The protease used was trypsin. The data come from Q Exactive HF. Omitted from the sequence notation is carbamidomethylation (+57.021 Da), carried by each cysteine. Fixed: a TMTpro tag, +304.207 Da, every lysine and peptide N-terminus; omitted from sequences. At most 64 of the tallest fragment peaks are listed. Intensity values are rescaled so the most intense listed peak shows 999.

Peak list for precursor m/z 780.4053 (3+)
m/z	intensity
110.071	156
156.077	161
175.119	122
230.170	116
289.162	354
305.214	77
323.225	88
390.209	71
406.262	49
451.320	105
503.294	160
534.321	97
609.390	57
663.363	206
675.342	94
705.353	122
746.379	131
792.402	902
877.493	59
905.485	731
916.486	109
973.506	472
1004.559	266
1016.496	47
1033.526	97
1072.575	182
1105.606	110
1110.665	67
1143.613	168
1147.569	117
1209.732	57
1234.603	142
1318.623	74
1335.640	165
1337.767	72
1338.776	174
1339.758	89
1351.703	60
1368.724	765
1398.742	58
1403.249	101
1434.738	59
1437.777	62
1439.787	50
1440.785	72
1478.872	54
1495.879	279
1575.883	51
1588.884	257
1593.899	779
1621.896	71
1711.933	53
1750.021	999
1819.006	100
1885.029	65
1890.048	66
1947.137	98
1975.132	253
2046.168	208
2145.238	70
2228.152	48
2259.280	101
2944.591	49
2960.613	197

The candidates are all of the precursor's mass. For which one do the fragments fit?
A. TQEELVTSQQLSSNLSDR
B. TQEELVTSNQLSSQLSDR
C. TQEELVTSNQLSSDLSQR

Choice C, TQEELVTSNQLSSDLSQR. Matched b and y ions by option: 12 for A, 14 for B and 16 for C.

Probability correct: 0.99
Peak assignments:
175.119: y1
305.214: tag ion
390.209: y3
406.262: b1
503.294: y4
534.321: b2
663.363: b3
705.353: y6
792.402: b4
877.493: a5
905.485: b5
1004.559: b6
1016.496: y9-NH3
1033.526: y9
1105.606: b7
1147.569: y10
1234.603: y11
1318.623: y12-NH3
1335.640: y12
1434.738: b10